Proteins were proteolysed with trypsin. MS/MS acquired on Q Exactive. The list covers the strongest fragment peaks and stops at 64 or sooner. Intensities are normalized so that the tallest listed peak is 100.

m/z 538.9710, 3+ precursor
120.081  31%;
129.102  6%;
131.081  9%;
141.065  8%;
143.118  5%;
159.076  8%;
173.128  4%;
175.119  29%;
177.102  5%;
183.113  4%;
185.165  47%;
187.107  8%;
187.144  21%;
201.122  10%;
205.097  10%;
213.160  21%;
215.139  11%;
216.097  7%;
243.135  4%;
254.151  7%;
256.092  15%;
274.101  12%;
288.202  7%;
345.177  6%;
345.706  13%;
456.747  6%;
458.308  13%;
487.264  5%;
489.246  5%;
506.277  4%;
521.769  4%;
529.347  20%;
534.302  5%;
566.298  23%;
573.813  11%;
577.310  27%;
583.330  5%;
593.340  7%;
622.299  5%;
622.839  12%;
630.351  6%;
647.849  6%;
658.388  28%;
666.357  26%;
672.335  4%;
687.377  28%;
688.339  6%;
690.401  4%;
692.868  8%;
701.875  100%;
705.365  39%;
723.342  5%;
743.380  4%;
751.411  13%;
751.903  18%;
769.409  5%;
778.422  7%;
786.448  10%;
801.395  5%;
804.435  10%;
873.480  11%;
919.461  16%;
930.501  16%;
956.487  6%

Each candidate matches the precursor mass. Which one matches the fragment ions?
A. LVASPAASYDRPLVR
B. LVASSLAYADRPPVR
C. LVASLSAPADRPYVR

C.

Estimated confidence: 99%
Ions assigned: y13++ = 701.875; a2 = 185.165; y1 = 175.119; y12++ = 666.357; y10++ = 566.298; b2 = 213.160; y5++ = 345.706; y14++ = 751.411; y11++ = 622.839; y13-H2O++ = 692.868; y8-NH3 = 956.487; y4 = 534.302; y8++ = 487.264; y5 = 690.401
Probably mixed in: FGSQEAGLLR (2+), giving b2 = 205.097; y2 = 288.202; y4 = 458.308; y5 = 529.347; y6 = 658.388; y7 = 786.448; y8 = 873.480; y9 = 930.501